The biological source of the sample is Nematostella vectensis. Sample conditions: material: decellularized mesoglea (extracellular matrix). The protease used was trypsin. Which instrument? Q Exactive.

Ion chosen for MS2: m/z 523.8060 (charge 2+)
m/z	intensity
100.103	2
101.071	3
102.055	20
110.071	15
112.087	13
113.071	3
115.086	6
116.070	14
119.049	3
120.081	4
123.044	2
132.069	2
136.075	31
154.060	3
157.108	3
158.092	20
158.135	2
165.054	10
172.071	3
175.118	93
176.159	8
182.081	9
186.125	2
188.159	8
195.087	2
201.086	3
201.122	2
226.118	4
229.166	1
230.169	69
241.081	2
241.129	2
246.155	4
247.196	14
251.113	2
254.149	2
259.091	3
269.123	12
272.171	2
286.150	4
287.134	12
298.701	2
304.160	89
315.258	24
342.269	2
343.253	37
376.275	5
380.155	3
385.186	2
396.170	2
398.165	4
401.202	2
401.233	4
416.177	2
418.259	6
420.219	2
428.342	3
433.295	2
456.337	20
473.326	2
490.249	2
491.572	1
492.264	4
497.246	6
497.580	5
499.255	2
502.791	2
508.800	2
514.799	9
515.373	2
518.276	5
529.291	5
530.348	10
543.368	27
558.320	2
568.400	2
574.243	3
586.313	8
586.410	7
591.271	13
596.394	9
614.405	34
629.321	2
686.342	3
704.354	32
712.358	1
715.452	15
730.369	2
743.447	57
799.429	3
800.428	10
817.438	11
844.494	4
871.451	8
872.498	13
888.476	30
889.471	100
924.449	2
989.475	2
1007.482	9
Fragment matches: y1 at 175.118, y2 at 304.160, y5 at 591.271, y6 at 704.354, b1 at 343.253, b2 at 456.337, b3 at 543.368, b4 at 614.405, b5 at 743.447, y1-H2O at 157.108, y1-NH3 at 158.092, y2-H2O at 286.150, y2-NH3 at 287.134, y3-NH3 at 416.177, y5-NH3 at 574.243, y6-H2O at 686.342, b4-H2O at 596.394, a1 at 315.258, a2 at 428.342, a3 at 515.373, a4 at 586.410, a5 at 715.452, precursor-H2O++ at 514.799, int. AE at 201.086, int. LS at 201.122, int. EE-H2O at 241.081, int. EE at 259.091, int. LSAE at 401.202, E immonium at 102.055, R-NH3 immonium at 112.087, whole tag at 230.169
Top hit: [TMT6plex]-ILSAEER, fairly confident
Modifications: a TMT 6/10/11-plex tag on the N-terminus
Error: +0.4 ppm
Matched intensity: 58%
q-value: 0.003
Precursor neutral mass: 1045.597 Da
Stretches of unproven order: none